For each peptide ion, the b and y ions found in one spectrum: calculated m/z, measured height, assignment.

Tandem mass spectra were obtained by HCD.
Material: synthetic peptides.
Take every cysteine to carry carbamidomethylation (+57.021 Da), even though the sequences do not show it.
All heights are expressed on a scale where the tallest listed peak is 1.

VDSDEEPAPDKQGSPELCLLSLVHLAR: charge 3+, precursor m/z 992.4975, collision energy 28
175.119|0.250 y1
246.156|0.113 y2
359.240|0.172 y3
417.162|0.081 b4
454.787|0.080 y8++
496.299|0.433 y4
591.345|0.159 y10++
595.367|0.300 y5
647.887|0.107 y11++
675.247|0.357 b6
708.452|0.217 y6
760.935|0.473 y13++
795.484|0.877 y7
804.451|0.080 y14++
841.363|0.091 b16++
843.337|0.123 b8
897.905|0.102 b17++
908.568|0.585 y8
961.038|0.171 y17++
977.920|0.227 b18++
1021.652|0.307 y9
1067.078|0.419 y19++
1091.004|0.138 b20++
1102.596|0.089 y20++
1151.123|1.000 y21++
1181.682|0.390 y10
1215.644|0.135 y22++
1294.766|0.124 y11
1455.623|0.190 b14
1520.862|0.127 y13

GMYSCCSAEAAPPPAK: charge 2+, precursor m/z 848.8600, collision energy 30
147.113|0.032 y1
189.069|0.045 b2
218.150|0.010 y2
315.203|0.144 y3
352.133|0.064 b3
412.255|0.299 y4
439.165|0.039 b4
509.308|1.000 y5
580.345|0.117 y6
629.781|0.008 y12++
651.382|0.066 y7
780.425|0.084 y8
851.462|0.080 y9
938.494|0.146 y10
1098.525|0.140 y11
1117.375|0.007 b10
1188.412|0.009 b11
1258.555|0.086 y12
1345.588|0.107 y13
1508.651|0.011 y14

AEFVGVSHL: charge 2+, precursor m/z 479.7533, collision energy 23
132.102|0.039 y1
201.087|0.608 b2
269.161|0.066 y2
306.179|0.012 y6++
348.155|0.424 b3
356.193|0.126 y3
379.713|0.230 y7++
414.206|0.009 b8++
444.235|0.014 y8++
447.224|0.102 b4
455.261|0.064 y4
504.245|0.016 b5
512.283|1.000 y5
603.314|0.016 b6
611.351|0.476 y6
758.420|0.824 y7
827.405|0.013 b8
887.462|0.018 y8

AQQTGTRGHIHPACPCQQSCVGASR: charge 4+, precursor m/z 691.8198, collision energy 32
200.103|0.166 b2
262.151|0.073 y2
325.158|0.070 y6++
333.188|0.081 y3
390.210|0.680 y4
489.278|0.382 y5
505.913|0.201 b14+++
594.305|0.307 b11++
649.309|0.424 y6
676.979|0.149 b18+++
678.350|0.185 b13++
736.341|1.000 y7
758.365|0.770 b14++
864.399|0.437 y8
886.907|0.204 b16++
937.460|0.120 b9
950.936|0.207 b17++
992.458|0.204 y9
1014.966|0.082 b18++
1050.544|0.193 b10
1187.603|0.295 b11

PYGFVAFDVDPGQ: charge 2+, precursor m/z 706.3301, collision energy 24
147.076|0.167 y1
204.098|0.069 y2
261.123|0.015 b2
301.151|1.000 y3
318.145|0.014 b3
416.178|0.253 y4
465.213|0.069 b4
515.246|0.016 y5
564.282|0.140 b5
630.273|0.110 y6
635.319|0.144 b6
777.341|0.046 y7
782.387|0.214 b7
848.378|0.037 y8
897.414|0.079 b8
947.447|0.010 y9
996.483|0.125 b9
1094.515|0.006 y10
1111.510|0.552 b10
1265.584|0.075 b12

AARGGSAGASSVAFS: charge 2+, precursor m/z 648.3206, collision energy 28
106.050|0.015 y1
143.081|0.006 b2
253.118|0.885 y2
299.183|0.039 b3
314.662|0.009 b8++
324.155|0.126 y3
350.180|0.162 b9++
356.204|0.006 b4
393.696|0.139 b10++
413.226|0.011 b5
423.224|0.051 y4
437.212|0.319 b11++
486.746|0.631 b12++
500.258|0.044 b6
510.256|0.016 y5
522.265|0.705 b13++
571.295|0.077 b7
595.799|0.080 b14++
597.288|0.011 y6
628.316|0.063 b8
699.353|0.187 b9
786.385|0.117 b10
873.417|0.317 b11
972.486|0.501 b12
1043.523|1.000 b13
1190.591|0.006 b14

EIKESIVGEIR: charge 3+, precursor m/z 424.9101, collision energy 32
175.119|0.134 y1
243.134|0.013 b2
287.171|0.030 y5++
288.203|0.405 y2
371.229|0.025 b3
400.232|0.009 b7++
417.246|0.067 y3
474.267|1.000 y4
500.271|0.021 b4
515.798|0.007 y9++
573.336|0.406 y5
587.304|0.077 b5
686.420|0.002 y6
700.388|0.049 b6
773.452|0.012 y7
902.494|0.008 y8

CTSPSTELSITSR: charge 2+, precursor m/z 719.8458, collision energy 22
262.086|0.413 b2
262.151|0.026 y2
349.118|0.370 b3
363.199|0.148 y3
476.283|0.051 y4
545.791|0.230 y10++
563.315|0.164 y5
589.307|0.375 y11++
676.399|0.151 y6
763.293|0.059 b7
805.441|0.132 y7
876.377|0.052 b8
906.489|0.100 y8
963.409|0.019 b9
993.521|0.022 y9
1076.493|0.021 b10
1090.574|1.000 y10
1177.606|0.529 y11

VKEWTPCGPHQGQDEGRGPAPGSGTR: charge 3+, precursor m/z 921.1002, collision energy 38
175.119|0.413 y1
228.171|0.373 b2
323.169|0.071 y7++
333.188|0.077 y3
357.213|0.553 b3
506.768|0.081 y11++
571.289|0.438 y12++
574.294|0.517 y6
628.803|0.095 y13++
645.331|0.099 y7
721.343|0.294 y15++
742.384|0.205 y8
785.372|0.210 y16++
799.406|0.360 y9
902.428|0.208 y18++
930.938|0.251 y19++
1010.954|0.174 y20++
1059.480|1.000 y21++
1110.004|0.232 y22++
1141.571|0.281 y12

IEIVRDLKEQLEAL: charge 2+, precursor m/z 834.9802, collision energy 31
132.102|0.094 y1
203.139|0.136 y2
243.134|1.000 b2
332.182|0.065 y3
356.218|0.255 b3
445.266|0.073 y4
455.286|0.053 b4
484.300|0.046 b8++
548.822|0.127 b9++
573.324|0.075 y5
611.388|0.148 b5
612.851|0.424 b10++
657.375|0.063 y11++
669.393|0.395 b11++
702.367|0.049 y6
713.917|0.202 y12++
726.414|0.316 b6
733.914|0.678 b12++
769.433|0.655 b13++
778.438|0.272 y13++
830.462|0.083 y7
839.499|0.651 b7
943.546|0.057 y8
967.594|0.414 b8
1096.636|0.326 b9
1224.695|0.378 b10
1313.742|0.057 y11
1337.779|0.080 b11
1466.821|0.029 b12

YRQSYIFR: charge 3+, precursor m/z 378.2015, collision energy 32
160.589|0.004 b2++
161.597|0.004 y2++
175.119|0.557 y1
218.139|0.012 y3++
224.619|0.019 b3++
268.135|0.038 b4++
320.172|0.256 b2
322.187|1.000 y2
406.208|0.008 b6++
435.271|0.855 y3
448.230|0.177 b3
485.267|0.069 y7++
535.262|0.406 b4
598.335|0.118 y4
685.367|0.033 y5
698.326|0.139 b5
813.425|0.005 y6

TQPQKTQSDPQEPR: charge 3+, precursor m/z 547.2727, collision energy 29
230.114|0.305 b2
272.172|0.062 y2
313.666|0.046 y5++
371.180|0.006 y6++
401.214|0.008 y3
529.273|0.010 y4
583.320|0.011 b5
593.297|0.055 y10++
626.326|0.170 y5
657.326|0.021 y11++
705.852|1.000 y12++
741.353|0.014 y6
828.385|0.023 y7
956.443|0.013 y8
1014.485|0.006 b9
1057.491|0.041 y9
1185.586|0.016 y10

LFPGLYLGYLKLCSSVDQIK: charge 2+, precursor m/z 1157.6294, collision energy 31
147.113|0.022 y1
260.197|0.035 y2
261.160|0.027 b2
388.255|0.035 y3
415.234|0.027 b4
503.282|0.043 y4
691.381|0.032 b6
804.465|0.034 b7
936.445|0.060 y8
1027.553|0.142 y18++
1028.035|1.000 b18++
1049.530|0.062 y9
1177.625|0.052 y10
1290.709|0.048 y11
1453.772|0.030 y12
1510.793|0.078 y13
1623.877|0.043 y14
1625.876|0.041 b14